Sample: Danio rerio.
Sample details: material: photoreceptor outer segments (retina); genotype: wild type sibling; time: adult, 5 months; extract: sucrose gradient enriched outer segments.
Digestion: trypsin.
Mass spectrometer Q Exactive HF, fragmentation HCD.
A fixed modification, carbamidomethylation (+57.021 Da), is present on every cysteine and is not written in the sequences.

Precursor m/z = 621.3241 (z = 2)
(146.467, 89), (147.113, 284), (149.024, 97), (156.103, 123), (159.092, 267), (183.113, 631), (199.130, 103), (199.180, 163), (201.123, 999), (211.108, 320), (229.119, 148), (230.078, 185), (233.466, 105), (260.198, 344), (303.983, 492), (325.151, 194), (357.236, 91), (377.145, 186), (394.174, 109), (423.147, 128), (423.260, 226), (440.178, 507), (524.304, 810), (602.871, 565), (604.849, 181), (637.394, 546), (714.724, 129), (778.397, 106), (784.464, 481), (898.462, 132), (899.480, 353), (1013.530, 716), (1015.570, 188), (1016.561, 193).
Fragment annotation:
m/z 147.113: y1
m/z 260.198: y2
m/z 423.260: y3
m/z 524.304: y4
m/z 637.394: y5
m/z 784.464: y6
m/z 899.480: y7
m/z 1013.530: y8
m/z 229.119: b2
m/z 211.108: b2-18
m/z 325.151: b3-18
m/z 440.178: b4-18
m/z 201.123: a2
m/z 230.078: internal-ND
m/z 377.145: internal-NDF
Possible sequences:
* EVNDFITYLK: secure, 99%
Modifications: none | Precursor mass error: -0.2 ppm | Matched intensity: 62% | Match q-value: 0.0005 | From protein: Protein disulfide-isomerase (pdia7, Q6NXB9) | Order not shown by the fragments: E1-V2